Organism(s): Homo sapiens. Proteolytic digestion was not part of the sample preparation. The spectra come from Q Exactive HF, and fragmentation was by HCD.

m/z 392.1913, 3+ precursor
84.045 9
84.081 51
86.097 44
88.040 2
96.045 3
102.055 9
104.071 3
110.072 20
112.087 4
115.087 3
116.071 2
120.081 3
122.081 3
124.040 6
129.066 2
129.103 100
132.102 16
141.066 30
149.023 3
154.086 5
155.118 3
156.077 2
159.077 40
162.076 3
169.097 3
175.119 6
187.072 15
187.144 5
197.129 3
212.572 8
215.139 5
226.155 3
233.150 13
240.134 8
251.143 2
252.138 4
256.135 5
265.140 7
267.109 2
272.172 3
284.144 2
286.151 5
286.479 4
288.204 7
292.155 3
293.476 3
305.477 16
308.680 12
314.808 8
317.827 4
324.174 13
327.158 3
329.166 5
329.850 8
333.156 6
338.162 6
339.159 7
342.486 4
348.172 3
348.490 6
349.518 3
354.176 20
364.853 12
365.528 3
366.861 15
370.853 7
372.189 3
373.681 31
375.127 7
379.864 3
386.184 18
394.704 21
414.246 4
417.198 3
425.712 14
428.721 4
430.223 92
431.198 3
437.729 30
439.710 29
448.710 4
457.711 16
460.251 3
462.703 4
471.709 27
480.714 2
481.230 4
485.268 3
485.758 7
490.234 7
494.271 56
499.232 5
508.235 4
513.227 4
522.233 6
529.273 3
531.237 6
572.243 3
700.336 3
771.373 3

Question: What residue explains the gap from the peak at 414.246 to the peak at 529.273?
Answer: gap=115.027; residue=aspartate (D); residue mass=115.027

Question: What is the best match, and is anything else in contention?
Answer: REKDM[+15.9949]EHTL (95%)

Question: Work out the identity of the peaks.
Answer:
132.102  y1
233.150  y2
286.151  b2
414.246  b3
529.273  b4
265.140  b4++
471.709  b7++
522.233  b8++
215.139  y2-H2O
256.135  b4-H2O++
462.703  b7-H2O++
513.227  b8-H2O++
370.853  parent-CH4SO+++
386.184  parent-H2O+++
84.045  E-H2O immonium
84.081  K-NH3 immonium
86.097  L/I immonium
88.040  D immonium
102.055  E immonium
110.072  H immonium
112.087  R-NH3 immonium